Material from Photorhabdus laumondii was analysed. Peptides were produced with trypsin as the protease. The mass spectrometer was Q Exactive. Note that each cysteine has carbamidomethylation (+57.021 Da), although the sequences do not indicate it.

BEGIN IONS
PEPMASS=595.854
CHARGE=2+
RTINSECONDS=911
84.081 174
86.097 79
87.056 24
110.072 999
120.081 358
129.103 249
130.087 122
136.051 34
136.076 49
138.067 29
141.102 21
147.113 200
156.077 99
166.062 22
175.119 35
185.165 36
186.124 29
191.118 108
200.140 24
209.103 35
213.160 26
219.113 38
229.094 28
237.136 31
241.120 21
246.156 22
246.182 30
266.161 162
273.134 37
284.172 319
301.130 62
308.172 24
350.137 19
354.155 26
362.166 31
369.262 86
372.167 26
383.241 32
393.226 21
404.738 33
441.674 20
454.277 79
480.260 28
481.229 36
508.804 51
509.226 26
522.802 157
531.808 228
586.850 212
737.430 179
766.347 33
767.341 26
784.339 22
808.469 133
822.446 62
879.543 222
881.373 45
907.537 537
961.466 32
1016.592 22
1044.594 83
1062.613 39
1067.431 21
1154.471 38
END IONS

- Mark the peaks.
  147.113: y1 +K; 284.172: y2 +H; 383.241: y3 +V; 454.277: y4 +A; 822.446: y8; 213.160: b2 +IV; 369.262: b3 +R; 737.430: b7; 808.469: b8 +A; 404.738: b8++; 907.537: b9 +V; 1044.594: b10 +H; 522.802: b10++; 129.103: y1-H2O; 130.087: y1-NH3; 266.161: y2-H2O; 185.165: a2; 879.543: a9; 1016.592: a10; 586.850: precursor-H2O++; 237.136: internal VH; 308.172: internal AVH; 84.081: imm K-NH3; 86.097: imm L/I; 110.072: imm H

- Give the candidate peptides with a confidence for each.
  IVRPGVDAVHK
How sure: very high, 99%

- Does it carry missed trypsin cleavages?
  Count: 0.

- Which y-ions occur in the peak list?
  y1, y2, y3, y4 and y8.

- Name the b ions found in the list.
  b2, b3, b7, b8, b9 and b10.